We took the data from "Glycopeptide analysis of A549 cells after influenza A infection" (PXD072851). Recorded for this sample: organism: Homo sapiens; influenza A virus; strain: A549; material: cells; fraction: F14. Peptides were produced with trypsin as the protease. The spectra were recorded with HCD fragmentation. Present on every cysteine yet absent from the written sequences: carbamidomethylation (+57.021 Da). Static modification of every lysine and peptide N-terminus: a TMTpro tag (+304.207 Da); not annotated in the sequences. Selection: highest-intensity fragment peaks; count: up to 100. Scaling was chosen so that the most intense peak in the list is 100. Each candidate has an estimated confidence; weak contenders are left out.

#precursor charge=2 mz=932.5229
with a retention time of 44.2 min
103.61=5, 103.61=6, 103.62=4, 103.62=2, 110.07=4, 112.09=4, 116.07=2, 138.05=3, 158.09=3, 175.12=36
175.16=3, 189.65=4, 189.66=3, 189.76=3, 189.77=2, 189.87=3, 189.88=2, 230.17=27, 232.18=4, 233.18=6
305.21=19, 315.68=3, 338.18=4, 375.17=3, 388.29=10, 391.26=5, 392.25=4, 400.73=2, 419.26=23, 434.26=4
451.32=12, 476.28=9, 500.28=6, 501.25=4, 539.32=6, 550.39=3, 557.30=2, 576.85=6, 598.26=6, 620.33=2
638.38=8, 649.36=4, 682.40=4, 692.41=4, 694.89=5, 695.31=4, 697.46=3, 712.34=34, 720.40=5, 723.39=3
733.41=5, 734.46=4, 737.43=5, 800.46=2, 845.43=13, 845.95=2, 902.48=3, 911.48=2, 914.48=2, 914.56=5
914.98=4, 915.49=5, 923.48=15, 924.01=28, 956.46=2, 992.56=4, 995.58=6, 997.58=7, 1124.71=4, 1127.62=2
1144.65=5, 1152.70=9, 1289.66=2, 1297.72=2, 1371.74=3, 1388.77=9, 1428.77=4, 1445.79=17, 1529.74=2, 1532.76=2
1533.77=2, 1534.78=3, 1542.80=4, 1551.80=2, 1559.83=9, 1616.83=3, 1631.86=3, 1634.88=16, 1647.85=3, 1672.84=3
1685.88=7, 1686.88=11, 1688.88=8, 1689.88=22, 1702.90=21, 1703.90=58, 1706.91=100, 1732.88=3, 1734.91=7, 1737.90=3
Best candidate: NGPFKPNYYR
Probability correct: 0.99
Mods: only the fixed ones | Molecular formula: C75[13C]14H132N18[15N]4O21 | Mass error: +1.3 ppm | Share of listed intensity explained: 33% | Bonds covered: 7 of 9 | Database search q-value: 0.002 | Measured neutral mass: 1863.031 Da | Order not fixed by the main ion series: P3-F4, P6-N7
Fragment matches: 175.12 -> y1, 712.34 -> y5, 924.01 -> prec-NH3++, 419.26 -> b1, 305.21 -> cleaved tag, 1445.79 -> y9, 1152.70 -> b5, 476.28 -> b2, 1388.77 -> y8, 576.85 -> b5++, 598.26 -> y4-NH3, 1144.65 -> y6, 694.89 -> y8++, 720.40 -> b4, 391.26 -> a1, 338.18 -> y2, 1124.71 -> a5, 112.09 -> imm R-NH3, 695.31 -> y5-NH3, 682.40 -> b7++, 501.25 -> y3, 1428.77 -> y9-NH3, 692.41 -> a4, 723.39 -> y9++, 1371.74 -> y8-NH3, 158.09 -> y1-NH3, 375.17 -> internal PNY, 1127.62 -> y6-NH3